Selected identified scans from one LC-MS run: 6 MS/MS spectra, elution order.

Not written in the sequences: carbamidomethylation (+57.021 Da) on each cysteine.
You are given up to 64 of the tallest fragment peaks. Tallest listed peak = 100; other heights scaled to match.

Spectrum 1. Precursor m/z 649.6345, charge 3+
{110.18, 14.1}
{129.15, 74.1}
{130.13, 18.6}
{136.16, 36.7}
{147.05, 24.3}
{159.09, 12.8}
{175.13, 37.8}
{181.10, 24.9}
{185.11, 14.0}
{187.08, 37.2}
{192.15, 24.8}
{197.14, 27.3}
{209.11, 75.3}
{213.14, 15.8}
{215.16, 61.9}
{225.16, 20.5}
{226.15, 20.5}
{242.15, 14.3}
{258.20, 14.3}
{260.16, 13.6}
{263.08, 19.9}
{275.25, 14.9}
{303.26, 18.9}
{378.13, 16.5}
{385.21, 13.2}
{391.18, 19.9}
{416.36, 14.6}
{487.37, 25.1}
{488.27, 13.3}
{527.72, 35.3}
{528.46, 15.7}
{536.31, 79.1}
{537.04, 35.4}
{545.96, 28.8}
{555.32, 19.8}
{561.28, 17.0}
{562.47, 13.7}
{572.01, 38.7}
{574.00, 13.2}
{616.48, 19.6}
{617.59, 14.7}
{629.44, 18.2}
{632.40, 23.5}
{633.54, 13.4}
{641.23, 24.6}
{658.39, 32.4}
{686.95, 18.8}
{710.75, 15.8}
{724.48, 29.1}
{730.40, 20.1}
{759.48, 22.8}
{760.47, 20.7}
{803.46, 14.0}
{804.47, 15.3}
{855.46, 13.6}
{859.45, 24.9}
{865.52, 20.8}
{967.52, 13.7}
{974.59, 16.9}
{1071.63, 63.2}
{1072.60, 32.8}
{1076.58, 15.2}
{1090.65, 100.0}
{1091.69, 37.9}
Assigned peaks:
y1-H2O: 129.15
immonium Y: 136.16
y7: 724.48
b3++: 197.14
b11++: 641.23
y1: 147.05
y2: 275.25
y2-NH3: 258.20
immonium H: 110.18
y8: 855.46
y11++: 574.00
Likeliest peptide: KYTFCTPGHMGGTAYQK
Confidence: 0.90
Lower-ranked matches: none
Mods: only the fixed ones
Formula: C86H127N23O25S2
Matched intensity: 17%
Cleavages seen: 7 of 16

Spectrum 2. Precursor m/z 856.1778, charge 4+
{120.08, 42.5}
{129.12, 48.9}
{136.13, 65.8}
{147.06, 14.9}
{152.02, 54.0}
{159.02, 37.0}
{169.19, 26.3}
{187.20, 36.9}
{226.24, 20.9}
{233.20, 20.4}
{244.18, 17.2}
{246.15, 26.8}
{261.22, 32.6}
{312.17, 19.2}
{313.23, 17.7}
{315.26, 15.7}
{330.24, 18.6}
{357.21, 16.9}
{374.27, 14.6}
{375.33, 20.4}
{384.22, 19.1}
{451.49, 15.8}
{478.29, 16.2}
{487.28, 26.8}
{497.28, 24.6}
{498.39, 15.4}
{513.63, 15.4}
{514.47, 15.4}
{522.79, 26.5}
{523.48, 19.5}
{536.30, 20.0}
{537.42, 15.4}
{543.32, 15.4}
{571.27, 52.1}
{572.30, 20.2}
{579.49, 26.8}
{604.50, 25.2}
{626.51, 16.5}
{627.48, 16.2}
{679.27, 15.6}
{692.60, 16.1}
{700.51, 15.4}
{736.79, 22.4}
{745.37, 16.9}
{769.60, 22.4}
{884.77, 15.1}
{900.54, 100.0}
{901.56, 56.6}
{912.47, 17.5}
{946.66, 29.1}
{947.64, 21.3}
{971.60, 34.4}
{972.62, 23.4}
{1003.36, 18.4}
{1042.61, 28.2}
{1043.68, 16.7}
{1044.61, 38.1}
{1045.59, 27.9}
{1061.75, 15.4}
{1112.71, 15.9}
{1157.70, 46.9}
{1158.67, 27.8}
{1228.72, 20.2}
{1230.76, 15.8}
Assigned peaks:
y8: 900.54
y8 isotope: 901.56
y1-H2O: 129.12
y11 or b12: 1157.70
immonium F: 120.08
b11: 1044.61
b2: 187.20
y9: 971.60
y19++: 946.66
y10: 1042.61
b11 isotope: 1045.59
b12++ or y11++: 579.49
b10++: 487.28
b11++: 522.79
b2-H2O: 169.19
y5: 604.50
y9 isotope: 972.62
y12: 1228.72
y20++: 1003.36
y10 isotope: 1043.68
a4: 315.26
y1: 147.06
Likeliest peptide: VSVGDKTQTGALIM(+15.99)IFDSADGAADAAPAQAEEKK
Confidence: 0.99
Lower-ranked matches: none
Mods: oxidation on M14
Formula: C145H237N39O54S
Matched intensity: 44%
Cleavages seen: 11 of 33

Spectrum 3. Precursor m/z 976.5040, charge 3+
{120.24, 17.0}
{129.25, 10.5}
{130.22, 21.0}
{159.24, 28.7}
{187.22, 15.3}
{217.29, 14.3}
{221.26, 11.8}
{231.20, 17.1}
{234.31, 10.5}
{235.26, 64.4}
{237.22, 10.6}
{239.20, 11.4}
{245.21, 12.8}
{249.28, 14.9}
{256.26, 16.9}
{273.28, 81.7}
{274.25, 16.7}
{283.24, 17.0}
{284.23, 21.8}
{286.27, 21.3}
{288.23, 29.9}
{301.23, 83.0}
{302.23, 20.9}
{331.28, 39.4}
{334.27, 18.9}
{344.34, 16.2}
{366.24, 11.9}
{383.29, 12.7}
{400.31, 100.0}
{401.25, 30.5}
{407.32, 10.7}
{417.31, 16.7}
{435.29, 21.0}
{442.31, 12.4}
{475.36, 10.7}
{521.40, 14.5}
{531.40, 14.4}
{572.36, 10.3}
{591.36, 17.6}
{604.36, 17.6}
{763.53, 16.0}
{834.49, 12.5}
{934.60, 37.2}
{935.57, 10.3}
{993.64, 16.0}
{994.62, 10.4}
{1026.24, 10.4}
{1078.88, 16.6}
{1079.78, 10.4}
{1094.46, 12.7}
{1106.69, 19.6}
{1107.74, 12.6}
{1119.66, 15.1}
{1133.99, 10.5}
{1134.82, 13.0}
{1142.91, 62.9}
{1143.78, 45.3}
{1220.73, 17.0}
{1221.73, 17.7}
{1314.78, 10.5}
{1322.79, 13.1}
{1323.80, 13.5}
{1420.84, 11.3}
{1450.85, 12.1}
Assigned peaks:
b3: 400.31
b2: 301.23
a2: 273.28
y19++: 1142.91
b3 isotope: 401.25
immonium W: 159.24
b2-NH3: 284.23
y2-NH3: 286.27
y1-NH3: 130.22
y9: 1106.69
y10: 1221.73
b2-H2O: 283.24
immonium F: 120.24
y6: 763.53
y8: 993.64
y4: 521.40
b4: 531.40
y11 isotope: 1323.80
y11: 1322.79
b3-NH3: 383.29
y18++: 1094.46
y9 isotope: 1107.74
y12: 1450.85
y1-H2O: 129.25
y8 isotope: 994.62
Likeliest peptide: NWVMIPHVTHFDKTDITELEAFRK
Confidence: 0.99
Lower-ranked matches: none
Mods: none
Formula: C134H203N35O37S
Matched intensity: 50%
Cleavages seen: 12 of 23

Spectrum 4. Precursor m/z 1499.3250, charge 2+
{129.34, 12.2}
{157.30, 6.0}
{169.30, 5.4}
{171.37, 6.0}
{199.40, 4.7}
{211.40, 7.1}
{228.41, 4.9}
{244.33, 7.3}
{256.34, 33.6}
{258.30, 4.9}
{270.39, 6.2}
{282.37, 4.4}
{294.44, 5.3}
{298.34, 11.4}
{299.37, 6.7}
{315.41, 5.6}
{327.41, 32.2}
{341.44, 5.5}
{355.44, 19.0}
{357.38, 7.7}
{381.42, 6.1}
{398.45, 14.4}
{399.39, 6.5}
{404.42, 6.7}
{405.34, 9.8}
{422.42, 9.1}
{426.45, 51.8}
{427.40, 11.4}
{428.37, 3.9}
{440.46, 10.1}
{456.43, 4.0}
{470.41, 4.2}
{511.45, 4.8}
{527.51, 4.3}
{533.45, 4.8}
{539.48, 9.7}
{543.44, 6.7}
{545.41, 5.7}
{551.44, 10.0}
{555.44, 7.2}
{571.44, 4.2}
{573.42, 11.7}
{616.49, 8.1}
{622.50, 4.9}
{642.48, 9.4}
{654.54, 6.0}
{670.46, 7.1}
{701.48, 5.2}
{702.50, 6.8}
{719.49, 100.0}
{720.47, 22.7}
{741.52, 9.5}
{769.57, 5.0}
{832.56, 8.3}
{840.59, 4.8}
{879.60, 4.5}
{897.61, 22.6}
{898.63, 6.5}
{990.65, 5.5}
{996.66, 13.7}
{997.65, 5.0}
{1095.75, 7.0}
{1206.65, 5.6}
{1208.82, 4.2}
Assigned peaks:
y6: 719.49
b5: 426.45
b3: 256.34
a4: 327.41
y6 isotope: 720.47
b9: 897.61
b4: 355.44
a5: 398.45
b10: 996.66
a2 or y1-H2O: 129.34
b5 isotope: 427.40
y4: 551.44
y3-NH3: 405.34
b6: 539.48
y3: 422.42
y7: 832.56
b11: 1095.75
y6-NH3: 702.50
y3-H2O: 404.42
b9 isotope: 898.63
b2: 157.30
b7: 654.54
y11: 1206.65
y9: 990.65
y2: 294.44
y6-H2O: 701.48
b10 isotope: 997.65
y5: 622.50
a3: 228.41
a6: 511.45
y4-H2O: 533.45
b9-H2O: 879.60
b12: 1208.82
Likeliest peptide: GVVVAIDKDVVLVDAGLKSESAIPAEQFK
Confidence: 0.99
Lower-ranked matches: none
Mods: none
Formula: C135H225N33O43
Matched intensity: 70%
Cleavages seen: 18 of 28

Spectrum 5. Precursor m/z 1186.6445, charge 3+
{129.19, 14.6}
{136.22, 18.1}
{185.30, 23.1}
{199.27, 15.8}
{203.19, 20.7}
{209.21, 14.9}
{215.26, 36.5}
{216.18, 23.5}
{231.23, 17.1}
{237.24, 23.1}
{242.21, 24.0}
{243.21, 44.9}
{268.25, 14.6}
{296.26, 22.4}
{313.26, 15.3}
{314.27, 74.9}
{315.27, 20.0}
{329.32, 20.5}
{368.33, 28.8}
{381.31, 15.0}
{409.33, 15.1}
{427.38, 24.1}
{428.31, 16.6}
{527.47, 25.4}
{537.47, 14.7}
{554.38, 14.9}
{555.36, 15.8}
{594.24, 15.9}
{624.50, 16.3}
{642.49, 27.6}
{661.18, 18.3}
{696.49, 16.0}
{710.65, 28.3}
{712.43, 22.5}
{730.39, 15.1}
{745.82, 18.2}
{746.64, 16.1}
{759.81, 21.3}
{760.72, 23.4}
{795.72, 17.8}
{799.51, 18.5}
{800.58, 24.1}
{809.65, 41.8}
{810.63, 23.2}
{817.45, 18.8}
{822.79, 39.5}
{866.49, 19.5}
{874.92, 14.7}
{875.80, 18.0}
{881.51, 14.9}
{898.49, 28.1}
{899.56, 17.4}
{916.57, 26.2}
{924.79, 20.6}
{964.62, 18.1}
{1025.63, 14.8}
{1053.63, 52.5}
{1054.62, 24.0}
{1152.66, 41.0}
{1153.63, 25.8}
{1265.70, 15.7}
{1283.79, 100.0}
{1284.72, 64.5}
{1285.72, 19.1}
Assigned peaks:
y13: 1283.79
b3: 314.27
y13 isotope: 1284.72
b2: 243.21
b16++: 809.65
a2: 215.26
y3: 368.33
b14++: 710.65
b6: 642.49
b4: 427.38
b3-H2O: 296.26
b18++: 924.79
b13++: 661.18
y2: 231.23
b6-H2O: 624.50
b5: 555.36
y13-H2O: 1265.70
y6++: 313.26
b4-H2O: 409.33
y5: 554.38
y10-NH3: 1025.63
Likeliest peptide: ELALQSGLAHKGDVVVMVSGALVPSGTTNTASVHVL
Confidence: 0.90
Lower-ranked matches: none
Mods: none
Formula: C155H261N43O50S
Matched intensity: 42%
Cleavages seen: 14 of 35

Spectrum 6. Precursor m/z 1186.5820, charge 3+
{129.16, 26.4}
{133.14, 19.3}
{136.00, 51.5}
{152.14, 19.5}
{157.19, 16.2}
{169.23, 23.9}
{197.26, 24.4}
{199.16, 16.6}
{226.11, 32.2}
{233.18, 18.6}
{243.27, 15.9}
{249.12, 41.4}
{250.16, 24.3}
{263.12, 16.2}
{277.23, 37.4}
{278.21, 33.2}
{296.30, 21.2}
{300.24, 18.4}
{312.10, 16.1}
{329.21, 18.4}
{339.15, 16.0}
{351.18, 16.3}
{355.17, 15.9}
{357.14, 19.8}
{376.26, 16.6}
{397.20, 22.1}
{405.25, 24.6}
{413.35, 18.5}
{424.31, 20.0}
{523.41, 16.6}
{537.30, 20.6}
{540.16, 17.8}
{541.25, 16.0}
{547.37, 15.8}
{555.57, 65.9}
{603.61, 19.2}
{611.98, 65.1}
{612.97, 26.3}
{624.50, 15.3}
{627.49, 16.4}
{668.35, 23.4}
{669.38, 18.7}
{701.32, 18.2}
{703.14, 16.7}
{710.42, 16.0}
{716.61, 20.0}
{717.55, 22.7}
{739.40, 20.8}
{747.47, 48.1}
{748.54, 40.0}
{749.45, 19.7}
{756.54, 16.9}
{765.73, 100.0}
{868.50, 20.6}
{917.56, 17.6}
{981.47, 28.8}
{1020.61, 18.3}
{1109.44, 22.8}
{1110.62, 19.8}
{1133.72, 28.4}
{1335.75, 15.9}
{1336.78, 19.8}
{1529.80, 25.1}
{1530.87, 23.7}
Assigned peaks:
y14++: 765.73
b9++: 555.57
b10++: 611.98
y6: 747.47
b8: 981.47
y10: 1133.72
y1-H2O: 129.16
y14: 1529.80
y14 isotope: 1530.87
b11++ or y12++: 668.35
b9: 1109.44
b7: 868.50
b9 isotope: 1110.62
y24-H2O++: 1336.78
y9: 1020.61
b3: 376.26
b2: 263.12
y12 or b11: 1335.75
y4: 547.37
Likeliest peptide: DM(+15.99)IQNHLLQILCMIAMSPPSDLSADSIRDEK
Confidence: 0.90
Lower-ranked matches: none
Mods: oxidation on M2
Formula: C149H249N41O51S4
Matched intensity: 38%
Cleavages seen: 11 of 30

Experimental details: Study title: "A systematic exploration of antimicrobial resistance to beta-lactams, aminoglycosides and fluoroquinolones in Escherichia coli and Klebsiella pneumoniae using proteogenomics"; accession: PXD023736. This one is from Escherichia coli. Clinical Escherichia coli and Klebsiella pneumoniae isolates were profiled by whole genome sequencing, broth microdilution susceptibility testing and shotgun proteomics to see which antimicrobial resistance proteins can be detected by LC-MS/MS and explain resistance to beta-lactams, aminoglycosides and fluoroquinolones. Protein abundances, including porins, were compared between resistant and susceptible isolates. Overnight Mueller-Hinton II broth cultures pelleted; lysis in deoxycholate buffer with heat and sonication, reduction, alkylation, acetone precipitation, trypsin digestion; nano-LC C18 90-min gradient, Orbitrap Fusion Lumos DDA, HCD with ion trap MS/MS. Conditions of this sample: material: cell pellet; medium: Mueller-Hinton II broth; time: overnight culture. Protein digestion was performed with trypsin. The fragmentation method was HCD, and the measurements were made on Orbitrap Fusion Lumos. MS2 resolution: low (0.5 m/z tolerance).